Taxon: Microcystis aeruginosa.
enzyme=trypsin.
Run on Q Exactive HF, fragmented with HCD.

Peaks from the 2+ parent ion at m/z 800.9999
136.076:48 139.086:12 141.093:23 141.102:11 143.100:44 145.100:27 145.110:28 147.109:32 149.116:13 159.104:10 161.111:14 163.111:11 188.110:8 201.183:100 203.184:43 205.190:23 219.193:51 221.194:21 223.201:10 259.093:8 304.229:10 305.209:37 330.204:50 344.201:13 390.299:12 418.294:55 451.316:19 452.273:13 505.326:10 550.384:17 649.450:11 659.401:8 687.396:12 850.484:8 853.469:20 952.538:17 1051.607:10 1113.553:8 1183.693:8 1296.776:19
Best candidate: [+304.2054]-ISFSNVVK[+304.2054]V
Reliability: 90%
Other possibilities: nothing close
Modifications: an iTRAQ 8-plex tag on the N-terminus and an iTRAQ 8-plex tag on K8 | Formula: C60[13C]14H125N17[15N]2O19 | Precursor mass error: +2.7 ppm | Intensity explained: 22% | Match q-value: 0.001 | Protein: arsenite-transporting ATPase (MAE_37190, B0JNW1) | Location: 382-390
Marked peaks: 418.29: b1, 305.21: cleaved tag, 853.47: b5, 550.38: y2, 952.54: b6, 390.30: a1, 649.45: y3, 505.33: b2, 1051.61: b7, 1183.69: y8